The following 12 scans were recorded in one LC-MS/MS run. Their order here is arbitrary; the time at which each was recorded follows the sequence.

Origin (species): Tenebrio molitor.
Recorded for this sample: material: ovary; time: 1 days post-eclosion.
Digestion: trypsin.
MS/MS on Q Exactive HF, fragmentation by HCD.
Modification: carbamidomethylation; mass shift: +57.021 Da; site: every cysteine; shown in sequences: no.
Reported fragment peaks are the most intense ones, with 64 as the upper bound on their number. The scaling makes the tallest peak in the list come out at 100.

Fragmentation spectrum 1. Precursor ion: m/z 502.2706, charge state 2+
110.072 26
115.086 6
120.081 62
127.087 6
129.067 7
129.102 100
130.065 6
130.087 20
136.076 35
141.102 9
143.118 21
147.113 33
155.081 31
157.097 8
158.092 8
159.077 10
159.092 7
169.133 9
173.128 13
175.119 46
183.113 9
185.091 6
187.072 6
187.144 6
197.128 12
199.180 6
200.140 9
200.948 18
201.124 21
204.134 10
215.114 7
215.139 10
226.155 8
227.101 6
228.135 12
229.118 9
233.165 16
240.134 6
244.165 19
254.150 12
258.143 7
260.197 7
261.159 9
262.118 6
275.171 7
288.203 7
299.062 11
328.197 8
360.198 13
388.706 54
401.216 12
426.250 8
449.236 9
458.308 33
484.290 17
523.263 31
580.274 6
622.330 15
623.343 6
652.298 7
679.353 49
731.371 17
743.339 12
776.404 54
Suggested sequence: GGLPGVYGQR, probability 99%
Peak annotations:
| m/z | ion |
|---|---|
| 136.076 | imm. Y |
| 158.092 | y1-17 |
| 175.119 | y1 |
| 200.140 | a3 |
| 228.135 | b3 |
| 254.150 | internal-PGV |
| 360.198 | y3 |
| 388.706 | y7^2+ |
| 523.263 | y4 |
| 622.330 | y5 |
| 679.353 | y6 |
| 776.404 | y7 |
Elution time: 45.2 minutes

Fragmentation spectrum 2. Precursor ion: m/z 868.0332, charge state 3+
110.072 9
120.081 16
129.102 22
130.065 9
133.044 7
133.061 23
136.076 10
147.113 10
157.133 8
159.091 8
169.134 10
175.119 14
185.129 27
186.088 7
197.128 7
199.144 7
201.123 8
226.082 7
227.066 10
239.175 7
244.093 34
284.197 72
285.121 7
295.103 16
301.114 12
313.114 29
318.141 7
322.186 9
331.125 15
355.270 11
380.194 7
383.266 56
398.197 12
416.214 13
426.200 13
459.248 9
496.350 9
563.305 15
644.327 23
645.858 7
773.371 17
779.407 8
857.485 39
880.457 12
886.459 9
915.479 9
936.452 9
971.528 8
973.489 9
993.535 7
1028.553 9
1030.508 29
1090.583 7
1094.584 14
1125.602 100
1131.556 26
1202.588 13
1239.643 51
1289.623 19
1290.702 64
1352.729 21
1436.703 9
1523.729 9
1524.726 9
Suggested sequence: DQGQCGSCWSFSATGSLEGQHFR, probability 99%
Peak annotations:
| m/z | ion |
|---|---|
| 110.072 | imm. H |
| 120.081 | imm. F |
| 133.044 | imm. C(cam) |
| 159.091 | imm. W |
| 175.119 | y1 |
| 226.082 | b2-18 |
| 227.066 | b2-17 |
| 244.093 | b2 |
| 301.114 | b3 |
| 322.186 | y2 |
| 459.248 | y3 |
| 644.327 | y5 |
| 773.371 | y6 |
| 886.459 | y7 |
| 973.489 | y8 |
| 1030.508 | y9 |
| 1131.556 | y10 |
| 1202.588 | y11 |
| 1289.623 | y12 |
| 1436.703 | y13 |
| 1523.729 | y14 |
| 1524.726 | y14 isotope |
Probable co-eluting peptide: EGGSIPVTLTFQQATGK [z=2] - y1 147.113, b4 331.125, y7 779.407, y8 880.457, y9 993.535, y10 1094.584, y12 1290.702
Elution time: 94.0 minutes

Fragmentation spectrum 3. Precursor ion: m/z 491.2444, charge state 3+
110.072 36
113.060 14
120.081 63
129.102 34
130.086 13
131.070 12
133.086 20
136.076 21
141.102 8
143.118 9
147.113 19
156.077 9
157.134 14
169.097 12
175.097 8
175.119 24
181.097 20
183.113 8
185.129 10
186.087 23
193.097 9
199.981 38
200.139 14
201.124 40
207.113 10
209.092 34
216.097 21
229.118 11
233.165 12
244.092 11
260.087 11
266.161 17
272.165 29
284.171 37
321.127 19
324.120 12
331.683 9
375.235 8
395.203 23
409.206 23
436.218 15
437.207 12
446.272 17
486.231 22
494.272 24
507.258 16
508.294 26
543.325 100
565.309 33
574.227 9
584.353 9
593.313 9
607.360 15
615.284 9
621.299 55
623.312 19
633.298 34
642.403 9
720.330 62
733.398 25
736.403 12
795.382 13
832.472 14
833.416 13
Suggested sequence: QPDIANISFSDHK, probability 99%
Peak annotations:
| m/z | ion |
|---|---|
| 110.072 | imm. H |
| 120.081 | imm. F |
| 129.102 | y1-18 |
| 130.086 | y1-17 |
| 147.113 | y1 |
| 209.092 | b2-17 |
| 266.161 | y2-18 |
| 284.171 | y2 |
| 324.120 | b3-17 |
| 436.218 | b4-18 |
| 437.207 | b4-17 |
| 486.231 | y4 |
| 507.258 | b5-18 |
| 615.284 | y5-18 |
| 621.299 | b6-18 |
| 633.298 | y5 |
| 720.330 | y6 |
| 833.416 | y7 |
Elution time: 62.4 minutes

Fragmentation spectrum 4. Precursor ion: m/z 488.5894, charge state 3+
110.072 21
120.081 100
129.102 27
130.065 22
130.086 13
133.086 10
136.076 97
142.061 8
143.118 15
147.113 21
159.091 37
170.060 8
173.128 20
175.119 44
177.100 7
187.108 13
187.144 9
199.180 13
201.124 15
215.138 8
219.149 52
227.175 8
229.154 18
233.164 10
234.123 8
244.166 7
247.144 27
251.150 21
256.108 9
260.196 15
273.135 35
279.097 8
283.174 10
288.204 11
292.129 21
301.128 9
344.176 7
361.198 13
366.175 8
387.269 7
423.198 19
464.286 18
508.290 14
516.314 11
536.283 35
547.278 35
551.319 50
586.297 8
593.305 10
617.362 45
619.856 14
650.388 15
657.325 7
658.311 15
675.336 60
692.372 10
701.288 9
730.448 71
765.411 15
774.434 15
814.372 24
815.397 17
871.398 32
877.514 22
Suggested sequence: IHDGLYDVSGFIK, probability 99%
Peak annotations:
| m/z | ion |
|---|---|
| 110.072 | imm. H |
| 120.081 | imm. F |
| 129.102 | y1-18 |
| 130.086 | y1-17 |
| 136.076 | imm. Y |
| 147.113 | y1 |
| 251.150 | b2 |
| 260.196 | y2 |
| 292.129 | internal-SGF |
| 366.175 | b3 |
| 423.198 | b4 |
| 464.286 | y4 |
| 508.290 | a5 |
| 536.283 | b5 |
| 551.319 | y5 |
| 650.388 | y6 |
| 765.411 | y7 |
| 814.372 | b7 |
Elution time: 89.7 minutes

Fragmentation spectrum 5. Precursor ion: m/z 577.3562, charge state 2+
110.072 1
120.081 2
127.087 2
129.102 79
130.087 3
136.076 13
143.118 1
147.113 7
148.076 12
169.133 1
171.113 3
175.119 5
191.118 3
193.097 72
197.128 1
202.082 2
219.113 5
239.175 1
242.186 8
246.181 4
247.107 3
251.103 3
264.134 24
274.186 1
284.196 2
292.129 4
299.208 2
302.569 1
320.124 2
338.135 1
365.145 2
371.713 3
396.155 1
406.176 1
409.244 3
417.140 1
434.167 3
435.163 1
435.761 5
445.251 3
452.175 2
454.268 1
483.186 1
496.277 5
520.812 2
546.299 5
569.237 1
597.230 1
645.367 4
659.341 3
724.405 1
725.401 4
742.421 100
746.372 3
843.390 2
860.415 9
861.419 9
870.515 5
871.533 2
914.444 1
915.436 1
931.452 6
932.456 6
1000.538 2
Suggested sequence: LGLKPVTGVNR, probability 99%
Peak annotations:
| m/z | ion |
|---|---|
| 143.118 | a2 |
| 171.113 | b2 |
| 175.119 | y1 |
| 284.196 | b3 |
| 299.208 | internal-GLK |
| 371.713 | y7^2+ |
| 435.761 | y8^2+ |
| 445.251 | y4 |
| 454.268 | internal-PVTGV |
| 520.812 | y10^2+ |
| 546.299 | y5 |
| 645.367 | y6 |
| 724.405 | y7-18 |
| 742.421 | y7 |
| 870.515 | y8 |
Elution time: 38.9 minutes

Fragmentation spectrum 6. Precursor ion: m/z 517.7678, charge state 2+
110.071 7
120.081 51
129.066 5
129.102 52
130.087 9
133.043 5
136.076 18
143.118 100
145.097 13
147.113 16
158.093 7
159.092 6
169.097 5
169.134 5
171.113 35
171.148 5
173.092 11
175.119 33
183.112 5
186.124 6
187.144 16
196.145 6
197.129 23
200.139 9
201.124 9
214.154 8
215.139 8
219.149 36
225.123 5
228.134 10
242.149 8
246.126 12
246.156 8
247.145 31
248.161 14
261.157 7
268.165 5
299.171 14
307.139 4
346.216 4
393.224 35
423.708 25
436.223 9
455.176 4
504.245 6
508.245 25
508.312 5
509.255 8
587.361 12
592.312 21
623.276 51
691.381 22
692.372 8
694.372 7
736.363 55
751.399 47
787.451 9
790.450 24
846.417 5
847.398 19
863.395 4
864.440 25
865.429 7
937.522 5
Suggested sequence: GLQIDDFAR, probability 99%
Peak annotations:
| m/z | ion |
|---|---|
| 120.081 | imm. F |
| 143.118 | a2 |
| 158.093 | y1-17 |
| 171.113 | b2 |
| 175.119 | y1 |
| 214.154 | internal-LQ-28 |
| 242.149 | internal-LQ |
| 246.156 | y2 |
| 299.171 | b3 |
| 393.224 | y3 |
| 423.708 | y7-18^2+ |
| 508.245 | y4 |
| 509.255 | precursor-17^2+ |
| 623.276 | y5 |
| 736.363 | y6 |
| 846.417 | y7-18 |
| 847.398 | y7-17 |
Elution time: 71.5 minutes

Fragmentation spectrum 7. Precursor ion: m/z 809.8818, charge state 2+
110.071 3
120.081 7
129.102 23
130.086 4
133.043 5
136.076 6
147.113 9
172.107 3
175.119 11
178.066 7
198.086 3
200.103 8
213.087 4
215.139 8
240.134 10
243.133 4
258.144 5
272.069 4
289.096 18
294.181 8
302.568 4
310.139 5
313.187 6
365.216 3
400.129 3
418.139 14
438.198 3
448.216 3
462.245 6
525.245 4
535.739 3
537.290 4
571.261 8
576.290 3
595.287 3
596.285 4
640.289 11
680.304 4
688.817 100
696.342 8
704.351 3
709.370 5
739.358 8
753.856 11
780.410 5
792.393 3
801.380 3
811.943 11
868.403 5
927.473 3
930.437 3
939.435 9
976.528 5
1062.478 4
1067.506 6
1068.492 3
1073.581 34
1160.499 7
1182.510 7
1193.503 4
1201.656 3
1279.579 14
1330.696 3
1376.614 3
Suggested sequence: ELPPDQAEYCIQR, probability 99%
Peak annotations:
| m/z | ion |
|---|---|
| 133.043 | imm. C(cam) |
| 136.076 | imm. Y |
| 172.107 | internal-QA-28 |
| 175.119 | y1 |
| 200.103 | internal-QA |
| 213.087 | internal-PD |
| 215.139 | a2 |
| 243.133 | b2 |
| 310.139 | internal-PPD |
| 438.198 | internal-PPDQ |
| 525.245 | y8-18^2+ |
| 576.290 | y4 |
| 640.289 | y10^2+ |
| 680.304 | y11-17^2+ |
| 688.817 | y11^2+ |
| 739.358 | y5 |
| 801.380 | precursor-17^2+ |
| 868.403 | y6 |
| 939.435 | y7 |
| 1067.506 | y8 |
| 1182.510 | y9 |
| 1279.579 | y10 |
| 1376.614 | y11 |
Elution time: 63.7 minutes

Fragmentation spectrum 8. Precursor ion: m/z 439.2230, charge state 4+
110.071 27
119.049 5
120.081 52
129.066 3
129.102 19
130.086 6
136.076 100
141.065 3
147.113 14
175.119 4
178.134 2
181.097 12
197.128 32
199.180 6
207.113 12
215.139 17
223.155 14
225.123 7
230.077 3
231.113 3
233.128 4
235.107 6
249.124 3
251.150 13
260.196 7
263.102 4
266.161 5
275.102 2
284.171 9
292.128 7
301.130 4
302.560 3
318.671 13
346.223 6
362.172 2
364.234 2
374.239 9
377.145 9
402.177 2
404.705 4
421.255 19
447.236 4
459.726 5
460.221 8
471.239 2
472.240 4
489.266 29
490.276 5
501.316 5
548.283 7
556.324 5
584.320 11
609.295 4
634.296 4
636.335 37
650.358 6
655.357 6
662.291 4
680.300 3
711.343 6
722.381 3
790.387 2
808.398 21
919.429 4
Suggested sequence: HLLGYAYQPYTYHK, probability 99%
Peak annotations:
| m/z | ion |
|---|---|
| 110.071 | imm. H |
| 129.102 | y1-18 |
| 130.086 | y1-17 |
| 136.076 | imm. Y |
| 147.113 | y1 |
| 207.113 | internal-YA-28 |
| 223.155 | a2 |
| 235.107 | internal-YA |
| 251.150 | b2 |
| 266.161 | y2-18 |
| 284.171 | y2 |
| 292.128 | internal-YQ |
| 301.130 | internal-YH |
| 346.223 | b3-18 |
| 362.172 | internal-PYT |
| 364.234 | b3 |
| 402.177 | internal-TYH |
| 404.705 | y6^2+ |
| 421.255 | b4 |
| 447.236 | y3 |
| 459.726 | y7-18^2+ |
| 460.221 | y7-17^2+ |
| 548.283 | y4 |
| 556.324 | a5 |
| 584.320 | b5 |
| 655.357 | b6 |
| 662.291 | internal-PYTYH |
| 711.343 | y5 |
| 790.387 | y6-18 |
| 808.398 | y6 |
| 919.429 | y7-17 |
Elution time: 62.7 minutes

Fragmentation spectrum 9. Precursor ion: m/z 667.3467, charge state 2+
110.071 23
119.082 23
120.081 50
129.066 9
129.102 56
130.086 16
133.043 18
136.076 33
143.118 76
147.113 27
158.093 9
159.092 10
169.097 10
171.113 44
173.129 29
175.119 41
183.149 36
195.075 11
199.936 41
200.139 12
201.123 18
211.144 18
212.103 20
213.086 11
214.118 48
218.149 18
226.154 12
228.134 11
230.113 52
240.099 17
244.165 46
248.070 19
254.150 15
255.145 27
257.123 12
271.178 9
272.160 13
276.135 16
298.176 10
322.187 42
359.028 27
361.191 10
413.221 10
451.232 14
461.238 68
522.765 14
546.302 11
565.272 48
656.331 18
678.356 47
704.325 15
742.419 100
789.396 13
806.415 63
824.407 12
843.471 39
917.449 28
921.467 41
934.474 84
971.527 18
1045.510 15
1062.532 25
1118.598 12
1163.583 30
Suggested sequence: GITQQQLNEFR, probability 99%
Peak annotations:
| m/z | ion |
|---|---|
| 120.081 | imm. F |
| 143.118 | a2 |
| 158.093 | y1-17 |
| 171.113 | b2 |
| 175.119 | y1 |
| 200.139 | internal-LN-28 |
| 212.103 | internal-TQ-18 |
| 228.134 | internal-LN |
| 230.113 | internal-TQ |
| 244.165 | a3 |
| 254.150 | b3-18 |
| 257.123 | internal-QQ |
| 272.160 | b3 |
| 322.187 | y2 |
| 451.232 | y3 |
| 522.765 | y8-18^2+ |
| 565.272 | y4 |
| 656.331 | b6 |
| 678.356 | y5 |
| 806.415 | y6 |
| 917.449 | y7-17 |
| 934.474 | y7 |
| 1045.510 | y8-17 |
| 1062.532 | y8 |
| 1163.583 | y9 |
Probable co-eluting peptide: VNFQTPVAAASAR [z=2] - b2 214.118, y6 546.302, y8 742.419, y9 843.471, y10 971.527, y11 1118.598
Elution time: 61.6 minutes

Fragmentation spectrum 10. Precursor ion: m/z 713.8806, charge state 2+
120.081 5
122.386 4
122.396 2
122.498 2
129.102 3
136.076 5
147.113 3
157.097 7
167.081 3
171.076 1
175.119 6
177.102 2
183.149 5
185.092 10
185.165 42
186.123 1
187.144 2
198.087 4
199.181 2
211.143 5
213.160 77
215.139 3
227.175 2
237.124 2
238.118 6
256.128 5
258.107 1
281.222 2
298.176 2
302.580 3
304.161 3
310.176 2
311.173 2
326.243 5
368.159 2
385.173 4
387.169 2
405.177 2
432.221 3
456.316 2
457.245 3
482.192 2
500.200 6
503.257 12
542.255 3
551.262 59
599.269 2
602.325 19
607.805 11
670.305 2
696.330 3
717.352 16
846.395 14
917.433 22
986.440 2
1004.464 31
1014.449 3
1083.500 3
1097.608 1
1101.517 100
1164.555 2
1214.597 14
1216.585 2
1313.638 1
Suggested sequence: IVLPSAEDVAQER, probability 99%
Peak annotations:
| m/z | ion |
|---|---|
| 157.097 | internal-PS-28 |
| 167.081 | internal-PS-18 |
| 175.119 | y1 |
| 183.149 | internal-LP-28 |
| 185.092 | internal-PS |
| 185.165 | a2 |
| 211.143 | internal-LP |
| 213.160 | b2 |
| 238.118 | internal-PSA-18 |
| 256.128 | internal-PSA |
| 258.107 | internal-QE |
| 298.176 | internal-LPS |
| 304.161 | y2 |
| 326.243 | b3 |
| 385.173 | internal-PSAE |
| 432.221 | y3 |
| 500.200 | internal-PSAED |
| 503.257 | y4 |
| 542.255 | y10-18^2+ |
| 551.262 | y10^2+ |
| 599.269 | internal-PSAEDV |
| 602.325 | y5 |
| 607.805 | y11^2+ |
| 717.352 | y6 |
| 846.395 | y7 |
| 917.433 | y8 |
| 1004.464 | y9 |
| 1083.500 | y10-18 |
| 1101.517 | y10 |
| 1214.597 | y11 |
Elution time: 76.5 minutes

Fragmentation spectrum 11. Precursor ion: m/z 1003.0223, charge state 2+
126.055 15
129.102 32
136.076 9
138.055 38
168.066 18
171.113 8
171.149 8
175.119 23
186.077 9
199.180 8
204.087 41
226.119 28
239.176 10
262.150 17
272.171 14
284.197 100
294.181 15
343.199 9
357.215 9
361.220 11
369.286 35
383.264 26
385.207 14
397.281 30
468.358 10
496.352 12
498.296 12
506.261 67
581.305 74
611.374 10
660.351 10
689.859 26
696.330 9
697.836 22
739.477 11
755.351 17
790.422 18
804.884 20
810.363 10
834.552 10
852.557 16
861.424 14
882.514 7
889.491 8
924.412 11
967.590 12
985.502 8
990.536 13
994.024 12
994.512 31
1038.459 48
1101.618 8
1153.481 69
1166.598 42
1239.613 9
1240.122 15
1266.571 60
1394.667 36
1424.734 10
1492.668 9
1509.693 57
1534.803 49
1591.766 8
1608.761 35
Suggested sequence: LGLIVDKIDNNNDGYVSR, probability 99%
Peak annotations:
| m/z | ion |
|---|---|
| 136.076 | imm. Y |
| 171.113 | b2 |
| 175.119 | y1 |
| 262.150 | y2 |
| 284.197 | b3 |
| 343.199 | internal-VDK |
| 357.215 | internal-DKI |
| 361.220 | y3 |
| 369.286 | a4 |
| 383.264 | internal-GLIV |
| 397.281 | b4 |
| 496.352 | b5 |
| 581.305 | y5 |
| 611.374 | b6 |
| 696.330 | y6 |
| 697.836 | y12^2+ |
| 739.477 | b7 |
| 755.351 | y13^2+ |
| 804.884 | y14^2+ |
| 834.552 | b8-18 |
| 852.557 | b8 |
| 861.424 | y15^2+ |
| 924.412 | y8 |
| 967.590 | b9 |
| 994.024 | precursor-18^2+ |
| 994.512 | precursor-17^2+ |
| 1038.459 | y9 |
| 1153.481 | y10 |
| 1266.571 | y11 |
| 1394.667 | y12 |
| 1424.734 | b13 |
| 1492.668 | y13-17 |
| 1509.693 | y13 |
| 1608.761 | y14 |
Elution time: 81.9 minutes

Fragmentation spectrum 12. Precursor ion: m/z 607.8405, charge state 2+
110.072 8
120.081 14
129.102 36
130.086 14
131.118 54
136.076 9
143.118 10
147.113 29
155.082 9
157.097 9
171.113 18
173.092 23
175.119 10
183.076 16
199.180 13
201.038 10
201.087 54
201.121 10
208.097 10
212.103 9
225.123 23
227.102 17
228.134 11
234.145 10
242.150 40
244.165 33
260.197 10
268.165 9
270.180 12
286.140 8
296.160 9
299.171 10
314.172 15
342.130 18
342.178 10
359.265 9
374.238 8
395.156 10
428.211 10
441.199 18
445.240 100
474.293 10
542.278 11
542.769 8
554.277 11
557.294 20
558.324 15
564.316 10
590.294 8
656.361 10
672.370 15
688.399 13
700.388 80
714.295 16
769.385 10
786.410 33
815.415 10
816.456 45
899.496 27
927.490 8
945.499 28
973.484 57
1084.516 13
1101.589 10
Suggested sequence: LGVEGASNIQVK, probability 99%
Peak annotations:
| m/z | ion |
|---|---|
| 129.102 | y1-18 |
| 130.086 | y1-17 |
| 143.118 | a2 |
| 147.113 | y1 |
| 171.113 | b2 |
| 270.180 | b3 |
| 374.238 | y3 |
| 688.399 | y6 |
| 816.456 | y8 |
| 927.490 | y9-18 |
| 945.499 | y9 |
| 1101.589 | y11 |
Probable co-eluting peptide: LQGTDPEDVIK [z=2] - b2 242.150, y2 260.197, b3 299.171, y3 359.265, y4 474.293, y6 700.388, y7 815.415, y9 973.484
Elution time: 54.8 minutes